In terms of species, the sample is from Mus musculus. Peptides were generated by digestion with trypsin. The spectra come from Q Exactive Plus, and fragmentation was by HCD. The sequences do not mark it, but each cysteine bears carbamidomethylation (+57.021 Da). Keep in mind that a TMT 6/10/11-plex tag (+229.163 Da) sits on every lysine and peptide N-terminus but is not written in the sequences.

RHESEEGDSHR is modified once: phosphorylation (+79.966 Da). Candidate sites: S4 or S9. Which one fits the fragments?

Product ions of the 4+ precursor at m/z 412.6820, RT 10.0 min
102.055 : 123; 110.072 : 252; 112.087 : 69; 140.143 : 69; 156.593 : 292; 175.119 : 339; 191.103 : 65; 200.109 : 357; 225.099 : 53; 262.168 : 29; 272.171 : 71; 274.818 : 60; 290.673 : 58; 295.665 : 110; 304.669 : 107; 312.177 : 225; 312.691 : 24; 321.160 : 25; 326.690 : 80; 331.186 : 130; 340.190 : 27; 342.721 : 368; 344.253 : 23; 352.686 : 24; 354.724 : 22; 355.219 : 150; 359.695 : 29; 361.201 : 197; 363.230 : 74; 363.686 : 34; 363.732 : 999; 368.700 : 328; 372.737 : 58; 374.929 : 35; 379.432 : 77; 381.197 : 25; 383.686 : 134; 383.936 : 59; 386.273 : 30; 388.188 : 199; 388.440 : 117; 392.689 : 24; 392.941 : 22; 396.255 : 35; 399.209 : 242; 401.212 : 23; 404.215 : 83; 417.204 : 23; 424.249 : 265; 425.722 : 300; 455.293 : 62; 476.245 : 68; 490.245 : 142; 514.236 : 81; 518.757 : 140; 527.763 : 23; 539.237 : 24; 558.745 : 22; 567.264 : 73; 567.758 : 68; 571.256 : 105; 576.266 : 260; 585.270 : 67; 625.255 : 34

It is on S4, making the peptide RHES[Phospho]EEGDSHR. y3^2 at 200.109, y3 at 399.209 and y5 at 571.256: consistent with S4, not with S9.

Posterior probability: 0.99
Ions assigned: y1 = 175.119 | y2 = 312.177 | y2^2 = 156.593 | y3 = 399.209 | y3^2 = 200.109 | y4 = 514.236 | y5 = 571.256 | b1 = 386.273 | b2^2 = 262.168 | b3^2 = 326.690 | b6^2 = 539.237 | b8^2 = 625.255 | y3-H2O = 381.197 | y3-H2O^2 = 191.103 | b4-H3PO4^2 = 361.201 | b5-H3PO4^2 = 425.722 | b6-H3PO4^2 = 490.245 | b7-H3PO4^2 = 518.757 | b8-H3PO4^2 = 576.266 | prec-H3PO4^4 = 388.188 | internal SH = 225.099 | immonium E = 102.055 | immonium H = 110.072 | immonium R-NH3 = 112.087 | prec-H3PO4^4 isotope = 388.440